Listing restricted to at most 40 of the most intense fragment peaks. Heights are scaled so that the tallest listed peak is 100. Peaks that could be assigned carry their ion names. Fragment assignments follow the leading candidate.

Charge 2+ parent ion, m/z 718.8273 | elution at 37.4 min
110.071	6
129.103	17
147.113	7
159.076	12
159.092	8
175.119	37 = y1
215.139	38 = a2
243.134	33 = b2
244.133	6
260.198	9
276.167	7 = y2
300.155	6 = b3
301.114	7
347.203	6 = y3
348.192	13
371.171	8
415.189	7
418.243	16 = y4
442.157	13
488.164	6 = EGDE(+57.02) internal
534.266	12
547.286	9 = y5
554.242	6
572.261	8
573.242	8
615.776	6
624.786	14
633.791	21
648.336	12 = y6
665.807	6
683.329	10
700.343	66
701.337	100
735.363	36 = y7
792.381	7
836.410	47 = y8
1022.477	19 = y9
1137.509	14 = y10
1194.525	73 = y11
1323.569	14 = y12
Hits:
1. IEGDE(+57.02)TSTEAATR | 90%
Modified residues: carbamidomethylation on E5 | Calculated monoisotopic mass: 1435.6427 Da | Intensity explained: 50%

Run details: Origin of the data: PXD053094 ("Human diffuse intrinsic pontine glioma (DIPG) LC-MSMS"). The specimen is from Homo sapiens. The sample: material: anti-Flag immunoprecipitate from whole-cell lysate; extract: Flag affinity pull-down, SDS-PAGE gel bands. Protein cleavage by trypsin. Precursors were fragmented using HCD; instrument: Q Exactive HF.